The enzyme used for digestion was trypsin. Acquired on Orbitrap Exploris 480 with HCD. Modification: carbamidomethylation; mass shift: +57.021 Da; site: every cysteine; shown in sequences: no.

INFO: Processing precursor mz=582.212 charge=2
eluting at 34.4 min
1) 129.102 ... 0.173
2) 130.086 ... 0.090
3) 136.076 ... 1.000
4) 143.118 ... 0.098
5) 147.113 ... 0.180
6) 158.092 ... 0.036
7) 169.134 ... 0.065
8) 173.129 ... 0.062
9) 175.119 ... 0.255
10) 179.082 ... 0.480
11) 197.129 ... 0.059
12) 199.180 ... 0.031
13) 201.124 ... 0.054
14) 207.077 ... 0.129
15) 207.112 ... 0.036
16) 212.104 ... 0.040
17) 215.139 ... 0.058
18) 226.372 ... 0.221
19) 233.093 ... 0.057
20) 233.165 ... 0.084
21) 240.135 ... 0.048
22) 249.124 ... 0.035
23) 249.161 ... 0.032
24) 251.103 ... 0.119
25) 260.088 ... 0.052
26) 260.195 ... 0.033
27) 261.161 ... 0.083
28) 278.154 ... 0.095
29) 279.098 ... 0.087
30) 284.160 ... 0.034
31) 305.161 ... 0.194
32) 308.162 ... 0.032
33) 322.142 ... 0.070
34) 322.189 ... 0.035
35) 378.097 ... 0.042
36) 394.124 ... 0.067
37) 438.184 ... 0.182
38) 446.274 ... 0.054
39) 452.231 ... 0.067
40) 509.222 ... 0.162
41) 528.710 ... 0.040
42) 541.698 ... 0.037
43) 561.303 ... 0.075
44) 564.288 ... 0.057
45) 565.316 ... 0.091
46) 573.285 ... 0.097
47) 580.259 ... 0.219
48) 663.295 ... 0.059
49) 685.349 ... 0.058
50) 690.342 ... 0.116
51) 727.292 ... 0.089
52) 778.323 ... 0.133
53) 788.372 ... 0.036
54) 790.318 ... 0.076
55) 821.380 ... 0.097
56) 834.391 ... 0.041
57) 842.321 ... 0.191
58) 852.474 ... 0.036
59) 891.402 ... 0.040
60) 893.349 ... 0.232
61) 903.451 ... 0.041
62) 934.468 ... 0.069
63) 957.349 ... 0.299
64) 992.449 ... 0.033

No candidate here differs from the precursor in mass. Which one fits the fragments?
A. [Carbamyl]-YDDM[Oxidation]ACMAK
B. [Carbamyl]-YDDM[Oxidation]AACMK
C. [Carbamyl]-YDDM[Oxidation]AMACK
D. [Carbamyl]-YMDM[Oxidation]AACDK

Answer: B

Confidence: 85%
Peak identities: 129.10 y1-18, 130.09 y1-17, 136.08 immonium Y, 147.11 y1, 179.08 a1, 207.08 b1, 278.15 y2, 378.10 internal DDM[Oxidation], 438.18 y3, 509.22 y4, 580.26 y5, 663.30 y6-64, 727.29 y6, 778.32 y7-64, 842.32 y7, 893.35 y8-64, 957.35 y8